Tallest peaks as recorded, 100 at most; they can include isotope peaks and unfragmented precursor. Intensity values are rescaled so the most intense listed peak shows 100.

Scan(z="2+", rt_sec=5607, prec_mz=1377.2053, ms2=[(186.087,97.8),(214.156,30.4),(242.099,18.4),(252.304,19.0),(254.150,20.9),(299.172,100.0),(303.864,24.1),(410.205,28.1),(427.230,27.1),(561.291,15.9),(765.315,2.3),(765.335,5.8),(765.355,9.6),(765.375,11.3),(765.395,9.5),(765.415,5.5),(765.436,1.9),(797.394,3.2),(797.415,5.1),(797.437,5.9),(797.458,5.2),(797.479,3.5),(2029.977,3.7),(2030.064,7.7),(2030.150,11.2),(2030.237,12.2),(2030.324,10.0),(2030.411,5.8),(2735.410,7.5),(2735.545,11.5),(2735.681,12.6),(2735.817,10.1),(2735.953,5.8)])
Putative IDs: {"QIGQILTSEGYEVIATAVDGFEGVEK": "60%"}
Marked peaks:
214.156 a2
299.172 b3
410.205 b4-NH3
427.230 b4
561.291 y5
765.375 y7

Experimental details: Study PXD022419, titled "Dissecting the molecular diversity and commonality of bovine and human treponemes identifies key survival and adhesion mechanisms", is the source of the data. Sample conditions: material: cell pellet. Digestion enzyme: trypsin. The instrument in this experiment was Q Exactive.